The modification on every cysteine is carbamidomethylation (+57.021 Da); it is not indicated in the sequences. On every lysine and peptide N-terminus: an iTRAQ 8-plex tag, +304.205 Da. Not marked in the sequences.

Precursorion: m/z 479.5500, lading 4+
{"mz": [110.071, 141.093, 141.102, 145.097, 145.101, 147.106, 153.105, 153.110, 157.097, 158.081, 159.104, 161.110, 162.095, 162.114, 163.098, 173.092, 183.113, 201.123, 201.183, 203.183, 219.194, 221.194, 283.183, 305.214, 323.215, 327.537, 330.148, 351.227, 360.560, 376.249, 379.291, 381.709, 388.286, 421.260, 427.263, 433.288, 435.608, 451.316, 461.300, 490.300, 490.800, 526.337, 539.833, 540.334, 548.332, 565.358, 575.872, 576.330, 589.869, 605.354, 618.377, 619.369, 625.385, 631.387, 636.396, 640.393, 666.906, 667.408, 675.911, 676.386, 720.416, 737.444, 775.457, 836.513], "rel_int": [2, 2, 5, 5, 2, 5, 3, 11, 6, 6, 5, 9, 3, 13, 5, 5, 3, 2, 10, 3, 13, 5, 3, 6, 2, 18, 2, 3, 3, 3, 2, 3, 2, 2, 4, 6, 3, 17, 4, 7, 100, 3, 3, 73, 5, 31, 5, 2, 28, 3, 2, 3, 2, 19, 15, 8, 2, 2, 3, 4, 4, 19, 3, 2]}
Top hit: AGKDVVTANK
ID confidence: 99%
Mods: only the fixed ones; Elemental formula: C63[13C]21H147N22[15N]3O24; Error: +2.2 ppm; Intensity explained: 65%; Backbone bonds with an ion: 7 of 9; Neutral mass: 1914.171 Da; Residues whose order the peaks leave open: G2-D4
Labelled peaks:
mz,ion
451.316,y1 +K
565.358,y2 +N
283.183,y2^2
636.396,y3 +A
737.444,y4 +T
836.513,y5 +V
376.249,b1 +A
490.800,b4^2 +GKD
540.334,b5^2 +V
589.869,b6^2 +V
640.393,b7^2 +T
675.911,b8^2 +A
548.332,y2-NH3
618.377,y3-H2O
619.369,y3-NH3
720.416,y4-NH3
631.387,b7-H2O^2
666.906,b8-H2O^2
145.097,int TA-CO
173.092,int TA
183.113,int VT-H2O
201.123,int VT
605.354,int GKD
305.214,tag ion
667.408,b8-H2O^2+i

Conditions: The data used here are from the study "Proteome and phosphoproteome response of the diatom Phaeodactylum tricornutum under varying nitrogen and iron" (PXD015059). The origin of the sample is Phaeodactylum tricornutum. Conditions of this sample: material: cells; fraction: fraction 2. The instrument in this experiment was LTQ Orbitrap Velos.